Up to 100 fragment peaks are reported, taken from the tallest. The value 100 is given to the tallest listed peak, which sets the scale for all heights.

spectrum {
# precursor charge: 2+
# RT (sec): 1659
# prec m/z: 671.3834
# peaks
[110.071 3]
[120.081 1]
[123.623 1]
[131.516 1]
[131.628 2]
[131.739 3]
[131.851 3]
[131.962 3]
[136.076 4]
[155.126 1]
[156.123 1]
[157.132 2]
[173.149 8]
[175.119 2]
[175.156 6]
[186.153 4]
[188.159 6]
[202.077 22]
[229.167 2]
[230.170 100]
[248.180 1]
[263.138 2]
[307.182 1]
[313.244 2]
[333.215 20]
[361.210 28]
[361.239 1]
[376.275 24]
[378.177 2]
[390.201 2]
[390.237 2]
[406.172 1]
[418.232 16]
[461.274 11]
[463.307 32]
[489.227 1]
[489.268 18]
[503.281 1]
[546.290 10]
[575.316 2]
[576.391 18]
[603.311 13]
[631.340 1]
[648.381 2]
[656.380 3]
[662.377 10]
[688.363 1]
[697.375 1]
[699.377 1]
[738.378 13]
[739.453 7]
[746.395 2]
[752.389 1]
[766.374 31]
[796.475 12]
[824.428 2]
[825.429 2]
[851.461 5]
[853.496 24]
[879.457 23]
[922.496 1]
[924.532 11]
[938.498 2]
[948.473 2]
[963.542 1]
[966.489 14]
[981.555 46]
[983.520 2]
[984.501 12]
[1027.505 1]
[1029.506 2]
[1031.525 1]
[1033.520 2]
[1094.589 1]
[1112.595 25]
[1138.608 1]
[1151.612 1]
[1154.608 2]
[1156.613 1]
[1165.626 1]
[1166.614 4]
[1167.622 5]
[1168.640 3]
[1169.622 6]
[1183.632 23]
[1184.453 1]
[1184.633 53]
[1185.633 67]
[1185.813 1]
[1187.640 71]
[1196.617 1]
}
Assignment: [TMT6plex]-MGAGGYLSK[TMT6plex], probability 99%
Modifications: a TMT 6/10/11-plex tag on the N-terminus and a TMT 6/10/11-plex tag on K9; Elemental formula: C54[13C]8H102N12[15N]2O16S; Monoisotopic mass: 1340.7528 Da; Mass error: -0.4 ppm; Explained intensity: 56%; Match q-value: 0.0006
Peak annotations: y1 (376.275) | y2 (463.307) | y3 (576.391) | y4 (739.453) | y5 (796.475) | y6 (853.496) | y7 (924.532) | y8 (981.555) | b1 (361.210) | b2 (418.232) | b3 (489.268) | b4 (546.290) | b5 (603.311) | b6 (766.374) | b7 (879.457) | b8 (966.489) | y8-18 (963.542) | b8-18 (948.473) | a1 (333.215) | a2 (390.237) | a3 (461.274) | a5 (575.316) | a6 (738.378) | a7 (851.461) | a8 (938.498) | precursor-18^2 (662.377) | imm Y (136.076) | tag ion (230.170)

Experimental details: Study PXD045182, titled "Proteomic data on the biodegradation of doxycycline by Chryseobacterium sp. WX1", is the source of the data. The sample is from Chryseobacterium sp. P567. Digestion protease: trypsin. Note that the data were acquired on Orbitrap Exploris 480 with HCD fragmentation.